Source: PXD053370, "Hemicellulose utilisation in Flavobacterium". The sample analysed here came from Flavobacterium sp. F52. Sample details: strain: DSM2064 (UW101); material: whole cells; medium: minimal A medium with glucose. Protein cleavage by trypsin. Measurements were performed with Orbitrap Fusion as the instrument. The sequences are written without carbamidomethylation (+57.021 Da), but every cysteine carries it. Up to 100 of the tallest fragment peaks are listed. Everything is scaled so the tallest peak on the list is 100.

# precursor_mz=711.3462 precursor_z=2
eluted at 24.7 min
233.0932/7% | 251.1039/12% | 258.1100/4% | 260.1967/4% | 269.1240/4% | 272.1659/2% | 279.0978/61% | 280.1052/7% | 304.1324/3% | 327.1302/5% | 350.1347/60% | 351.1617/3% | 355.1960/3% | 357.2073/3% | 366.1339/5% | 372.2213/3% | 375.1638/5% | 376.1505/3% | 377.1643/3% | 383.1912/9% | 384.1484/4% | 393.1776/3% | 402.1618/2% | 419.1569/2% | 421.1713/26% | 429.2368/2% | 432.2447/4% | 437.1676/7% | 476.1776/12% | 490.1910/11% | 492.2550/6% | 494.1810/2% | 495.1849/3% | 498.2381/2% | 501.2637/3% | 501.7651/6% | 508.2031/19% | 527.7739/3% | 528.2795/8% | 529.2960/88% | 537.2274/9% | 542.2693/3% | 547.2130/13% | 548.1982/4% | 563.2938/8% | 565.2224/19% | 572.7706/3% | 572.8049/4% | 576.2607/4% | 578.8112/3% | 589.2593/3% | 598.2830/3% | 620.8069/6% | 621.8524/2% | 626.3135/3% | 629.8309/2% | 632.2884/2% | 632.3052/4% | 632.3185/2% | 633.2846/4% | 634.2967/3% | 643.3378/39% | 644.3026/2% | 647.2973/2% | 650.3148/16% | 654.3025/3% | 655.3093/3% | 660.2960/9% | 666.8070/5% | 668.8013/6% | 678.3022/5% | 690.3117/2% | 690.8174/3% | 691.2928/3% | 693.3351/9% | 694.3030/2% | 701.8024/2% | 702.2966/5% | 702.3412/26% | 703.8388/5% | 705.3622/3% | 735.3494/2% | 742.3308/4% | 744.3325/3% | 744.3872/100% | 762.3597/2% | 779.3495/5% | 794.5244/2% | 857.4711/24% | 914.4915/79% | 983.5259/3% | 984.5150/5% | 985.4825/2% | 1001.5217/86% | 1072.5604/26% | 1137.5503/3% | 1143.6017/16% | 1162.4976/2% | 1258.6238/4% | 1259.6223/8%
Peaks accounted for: a2 251.10, internal DAA 258.11, y2 260.20, internal NPG 269.12, b2 279.10, b3 350.13, y3-H2O 357.21, internal PGDL 383.19, internal NPGD 384.15, a4 393.18, b4 421.17, y8²⁺ 429.24, y4 432.24, b5-H2O 490.19, y10-H2O²⁺ 492.26, y10²⁺ 501.26, b5 508.20, y11-H2O²⁺ 527.77, y5 529.30, a6 537.23, b6-H2O 547.21, y12-H2O²⁺ 563.29, b6 565.22, y13-H2O²⁺ 620.81, y6-NH3 626.31, y6 643.34, a7 650.31, b7-H2O 660.30, b7 678.30, precursor-H2O²⁺ 702.34, y7 744.39, b8 779.35, y8 857.47, y9 914.49, y10 1001.52, y11 1072.56, y12 1143.60, b12 1162.50, y13 1258.62
Ranking: {"YDAASGITNPGDLK": "high"}
Modified residues: none
Formula: C61H96N16O23
Calculated monoisotopic mass: 1420.6834 Da
Precursor error: -3.9 ppm
Backbone bonds with an ion: 11 of 13
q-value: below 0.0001